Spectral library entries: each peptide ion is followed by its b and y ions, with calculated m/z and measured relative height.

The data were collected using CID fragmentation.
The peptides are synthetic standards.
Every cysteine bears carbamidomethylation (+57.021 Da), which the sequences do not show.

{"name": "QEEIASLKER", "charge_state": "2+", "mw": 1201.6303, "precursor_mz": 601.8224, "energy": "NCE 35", "m_z": [175.119,258.108,304.162,316.690,352.208,387.151,408.751,432.257,450.245,473.272,500.235,514.767,537.793,545.341,571.272,632.373,658.304,703.410,771.388,816.494,899.483,945.536,1028.526,1074.579], "i": [11,19,20,5,5,25,22,25,3,36,12,3,48,23,22,61,3,100,5,47,3,53,17,9], "assignment": ["y1","b2","y2","y5++","y6++","b3","y7++","y3","b8++","y8++","b4","b9++","y9++","y4","b5","y5","b6","y6","b7","y7","b8","y8","b9","y9"]}

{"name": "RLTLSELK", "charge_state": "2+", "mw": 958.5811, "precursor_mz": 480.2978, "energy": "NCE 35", "m_z": [147.113,260.197,371.240,484.324,571.356,700.399,803.487,813.483], "i": [6,40,2,2,4,100,2,36], "assignment": ["y1","y2","b3","b4","b5","b6","y7","b7"]}

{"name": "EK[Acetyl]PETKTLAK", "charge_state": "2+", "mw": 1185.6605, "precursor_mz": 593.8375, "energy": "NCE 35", "m_z": [218.150,300.155,331.234,397.208,432.282,444.263,520.785,529.316,560.377,661.424,790.467,887.520,969.525,1040.562], "i": [2,19,1,1,3,18,1,23,2,7,2,100,2,3], "assignment": ["y2","b2","y3","b3","y4","y8++","b9++","y9++","y5","y6","y7","y8","b8","b9"]}

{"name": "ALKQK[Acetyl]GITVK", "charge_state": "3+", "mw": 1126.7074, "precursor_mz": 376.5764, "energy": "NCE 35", "m_z": [157.115,185.128,306.197,334.708,344.224,347.229,408.253,441.282,460.313,472.300,517.334,528.842], "i": [12,7,4,1,2,4,1,1,2,100,7,13], "assignment": ["b3++","b2","b5++","b6++","y6++","y3","y7++","b4","y4","y8++","y5","y9++"]}

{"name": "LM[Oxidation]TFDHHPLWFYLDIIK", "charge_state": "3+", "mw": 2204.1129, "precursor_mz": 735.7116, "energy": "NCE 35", "m_z": [260.197,261.127,362.174,373.281,449.697,456.265,488.308,498.224,509.243,549.305,554.766,601.392,605.847,624.270,647.805,654.374,721.340,722.903,761.329,764.455,791.432,802.871,848.946,859.413,898.388,911.524,916.927,922.480,973.469,995.440,1030.011,1046.522,1097.603,1108.524,1210.687,1307.740,1444.799], "i": [2,5,2,9,5,2,5,4,6,3,37,8,7,6,10,23,14,7,3,16,28,7,6,5,24,27,46,16,100,3,6,8,35,2,4,17,1], "assignment": ["y2","b2","b3","y3","b7++","y7++","y4","b8++","b4","y8++","b9++","y5","y9++","b5","b10++","y10++","b11++","y11++","b6","y6","y12++","b12++","y13++","b13++","b7","y7","b14++","y14++","b15++","b8","b16++","y16++","y8","b9","y9","y10","y11"]}

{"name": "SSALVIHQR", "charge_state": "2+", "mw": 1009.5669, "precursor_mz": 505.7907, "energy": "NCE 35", "m_z": [175.071,246.108,277.164,303.178,326.698,359.193,383.240,418.735,440.236,458.261,462.275,553.320,571.345,652.389,708.404,765.473,836.462], "i": [5,17,3,21,6,21,20,21,63,20,7,100,6,63,12,11,9], "assignment": ["b2","b3","y4++","y2","y5++","b4","y6++","b8++","y3","b5","y8++","y4","b6","y5","b7","y6","b8"]}

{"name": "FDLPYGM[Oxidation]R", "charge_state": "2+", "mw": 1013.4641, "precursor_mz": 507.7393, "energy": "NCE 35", "m_z": [263.103,320.150,376.187,379.176,473.239,542.239,636.303,639.292,752.376,867.403], "i": [18,8,55,4,2,7,2,100,19,2], "assignment": ["b2","y5++","b3","y3","b4","y4","b5","y5","y6","y7"]}

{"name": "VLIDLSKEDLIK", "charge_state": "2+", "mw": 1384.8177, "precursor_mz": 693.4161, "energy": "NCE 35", "m_z": [213.160,260.197,326.244,373.281,416.742,441.271,473.284,488.308,507.279,530.798,554.355,587.340,617.350,641.387,643.882,745.445,769.482,832.477,898.524,945.562,1013.551,1060.589,1126.635,1173.672,1239.719], "i": [7,4,2,12,2,14,9,8,2,14,4,100,13,4,30,14,2,46,7,24,25,43,17,31,21], "assignment": ["b2","y2","b3","y3","y7++","b4","y8++","y4","b9++","y9++","b5","y10++","y5","b6","y11++","y6","b7","y7","b8","y8","b9","y9","b10","y10","b11"]}

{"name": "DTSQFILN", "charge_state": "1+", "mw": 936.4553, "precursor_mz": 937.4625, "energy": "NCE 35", "m_z": [432.173,506.297,579.241,634.356,692.325,721.388,805.409], "i": [1,4,18,3,74,3,100], "assignment": ["b4","y4","b5","y5","b6","y6","b7"]}